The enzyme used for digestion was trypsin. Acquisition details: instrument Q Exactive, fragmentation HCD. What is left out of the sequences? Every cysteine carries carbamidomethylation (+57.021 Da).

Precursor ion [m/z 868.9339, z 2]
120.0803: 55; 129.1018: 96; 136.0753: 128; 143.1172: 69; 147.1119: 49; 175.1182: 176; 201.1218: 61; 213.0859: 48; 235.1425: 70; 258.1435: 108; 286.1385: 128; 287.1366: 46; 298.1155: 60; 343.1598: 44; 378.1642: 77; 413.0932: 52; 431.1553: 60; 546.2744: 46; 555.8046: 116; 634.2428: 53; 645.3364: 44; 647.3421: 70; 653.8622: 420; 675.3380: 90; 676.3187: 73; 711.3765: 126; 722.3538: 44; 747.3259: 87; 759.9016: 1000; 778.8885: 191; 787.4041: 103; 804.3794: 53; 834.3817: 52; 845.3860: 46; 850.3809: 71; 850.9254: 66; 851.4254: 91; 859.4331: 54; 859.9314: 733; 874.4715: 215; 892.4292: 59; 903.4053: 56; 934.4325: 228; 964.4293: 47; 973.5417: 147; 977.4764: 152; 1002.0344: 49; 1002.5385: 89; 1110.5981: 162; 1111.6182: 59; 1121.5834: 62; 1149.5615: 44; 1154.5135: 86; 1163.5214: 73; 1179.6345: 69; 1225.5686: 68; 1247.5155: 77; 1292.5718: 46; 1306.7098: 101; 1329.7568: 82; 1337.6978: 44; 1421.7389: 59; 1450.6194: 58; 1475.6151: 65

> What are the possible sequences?
W(+31.99)PDPVHVNITGGGVTR [90%]

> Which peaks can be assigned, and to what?
759.9016 y15²⁺; 859.9314 precursor-H2O²⁺; 653.8622 y13²⁺; 874.4715 y9; 175.1182 y1; 1110.5981 y11; 973.5417 y10; 711.3765 y14²⁺; 555.8046 y11²⁺; 258.1435 int GVT; 1306.7098 y13; 647.3421 y7; 201.1218 int VT; 431.1553 b3; 298.1155 b2-H2O; 1421.7389 y14; 213.0859 int PD; 845.3860 b7-H2O; 722.3538 b14-H2O²⁺; 645.3364 int PDPVHV

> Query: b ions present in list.
b3.

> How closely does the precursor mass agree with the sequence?
The mass error is -6.3 ppm, as the calculated m/z is 868.9394.

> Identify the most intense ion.
m/z 759.9016 is assigned as y15²⁺, that is, the last 15 residues (PDPVHVNITGGGVTR), charge 2+.

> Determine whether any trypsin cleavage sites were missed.
No site was missed.